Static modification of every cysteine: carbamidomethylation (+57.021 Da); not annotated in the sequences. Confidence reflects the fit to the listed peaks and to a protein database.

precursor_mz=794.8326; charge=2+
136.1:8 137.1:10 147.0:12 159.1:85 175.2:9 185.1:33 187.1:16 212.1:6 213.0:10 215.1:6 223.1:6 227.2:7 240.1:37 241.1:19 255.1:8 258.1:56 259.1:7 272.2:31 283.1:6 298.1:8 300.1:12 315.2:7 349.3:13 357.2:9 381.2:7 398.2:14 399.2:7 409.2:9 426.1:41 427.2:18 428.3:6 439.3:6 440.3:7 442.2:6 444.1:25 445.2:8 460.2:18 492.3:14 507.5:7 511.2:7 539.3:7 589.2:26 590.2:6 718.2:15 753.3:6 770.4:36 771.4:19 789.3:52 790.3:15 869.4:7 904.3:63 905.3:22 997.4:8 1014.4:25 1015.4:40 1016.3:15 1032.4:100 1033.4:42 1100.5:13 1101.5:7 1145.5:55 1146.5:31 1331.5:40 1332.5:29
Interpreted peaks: 185.1 y1 +R(+10), 300.1 y2 +D, 460.2 y3 +C, 589.2 y4 +E, 718.2 y5 +E, 789.3 y6 +A, 904.3 y7 +D, 1032.4 y8 +Q, 1145.5 y9 +I, 1331.5 y10 +W, 258.1 b2 +EQ, 444.1 b3 +W, 283.1 y2-NH3, 442.2 y3-H2O, 1014.4 y8-H2O, 1015.4 y8-NH3, 240.1 b2-H2O, 426.1 b3-H2O, 539.3 b4-H2O, 159.1 immonium W, 445.2 b3 13C, 590.2 y4 13C, 790.3 y6 13C, 905.3 y7 13C, 1016.3 y8-NH3 13C, 1033.4 y8 13C, 1146.5 y9 13C, 1332.5 y10 13C
Top candidate: EQWIQDAEECDR(+10) (confidence 0.99)
Mods: a heavy SILAC label on R12 | Molecular formula: C58[13C]6H95N15[15N]4O26S | Precursor mass error: +0.5 ppm | Intensity explained: 70% | From protein: Pre-mRNA-processing factor 6 (PRPF6, O94906) | Protein's organism: Homo sapiens | Order not shown by the fragments: E1-Q2

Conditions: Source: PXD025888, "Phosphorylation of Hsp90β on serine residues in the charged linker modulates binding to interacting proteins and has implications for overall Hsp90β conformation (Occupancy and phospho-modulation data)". The origin of the sample is Homo sapiens. The data come from Orbitrap Fusion. Expect fragment mass errors of up to 0.5 m/z.